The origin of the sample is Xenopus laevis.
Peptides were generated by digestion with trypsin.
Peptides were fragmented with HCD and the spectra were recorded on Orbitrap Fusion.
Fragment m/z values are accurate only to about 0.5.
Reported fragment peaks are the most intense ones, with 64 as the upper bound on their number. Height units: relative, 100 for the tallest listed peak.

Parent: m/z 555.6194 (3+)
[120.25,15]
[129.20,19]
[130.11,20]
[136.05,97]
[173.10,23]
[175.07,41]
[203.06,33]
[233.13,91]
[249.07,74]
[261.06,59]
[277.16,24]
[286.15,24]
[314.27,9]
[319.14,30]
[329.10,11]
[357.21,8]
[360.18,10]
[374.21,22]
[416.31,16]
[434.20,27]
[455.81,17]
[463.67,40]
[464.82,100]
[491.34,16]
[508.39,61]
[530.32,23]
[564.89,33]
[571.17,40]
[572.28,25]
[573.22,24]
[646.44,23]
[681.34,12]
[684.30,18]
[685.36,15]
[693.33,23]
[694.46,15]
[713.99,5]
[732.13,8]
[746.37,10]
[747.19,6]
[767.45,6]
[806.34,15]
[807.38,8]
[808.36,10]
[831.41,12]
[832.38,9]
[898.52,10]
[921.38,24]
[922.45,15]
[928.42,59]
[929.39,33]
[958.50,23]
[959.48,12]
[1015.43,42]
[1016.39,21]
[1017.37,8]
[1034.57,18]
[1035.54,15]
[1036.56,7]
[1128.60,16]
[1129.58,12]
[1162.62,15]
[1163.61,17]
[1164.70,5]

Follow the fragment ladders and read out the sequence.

Charge 3+ and m/z 555.6194 put the neutral mass of the precursor at 1663.836 Da.

Here is the y series, read from the C-terminus and starting from water plus a proton (19.018):
y1 175.07: +156.05 = R
y3 319.14: +144.07 = a gap that fits G + S (order open)
y4 434.20: +115.06 = D
y5 571.17: +136.97 = H
y6 684.30: +113.13 = L/I
y7 831.41: +147.11 = F
y8 928.42: +97.01 = P
y9 1015.43: +87.01 = S
y10 1128.60: +113.17 = L/I
From: last y ion; to: whole peptide (MH+); difference: 536.24 = a stretch of undetermined residues

Stepping through the b ions from the N-terminus, beginning from a proton (1.007):
b2 277.16: +276.15 = a gap that fits E + F, or E + M(+15.99), or L/I + Y (order open)
b3 374.21: +97.05 = P

Given the precursor mass, the b ion at 374.21 and the y ion at 1128.60 break bonds that are 163.04 apart: Y

The steps fix [276.15 Da]PYLSPFLHD[144.07 Da]R, where a mass stands for residues that they leave open. L = Leu or Ile.

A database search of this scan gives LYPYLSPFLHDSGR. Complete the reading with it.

276.15: LY, 276.147 by calculation
144.07: SG, 144.053 by calculation
Its calculated mass is 1663.836 Da, and the precursor gives 1663.836.

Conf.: 99%
Annotated peaks: Imm-Y (136.05), y(1) (175.07), a(2) (249.07), b(2) (277.16), y(5)++ (286.15), y(3) (319.14), b(3)-NH3 (357.21), b(3) (374.21), y(7)++ (416.31), y(4) (434.20), y(8)-H2O++ (455.81), y(12)+++ (463.67), y(8)++ (464.82), b(8)++ (491.34), y(9)++ (508.39), y(10)++ (564.89), y(5) (571.17), y(11)++ (646.44), y(6) (684.30), y(13)-H2O++ (767.45), y(7) (831.41), y(8) (928.42), y(8) 13C (929.39), y(9) (1015.43), y(9) 13C (1016.39), y(10) (1128.60), y(10) 13C (1129.58)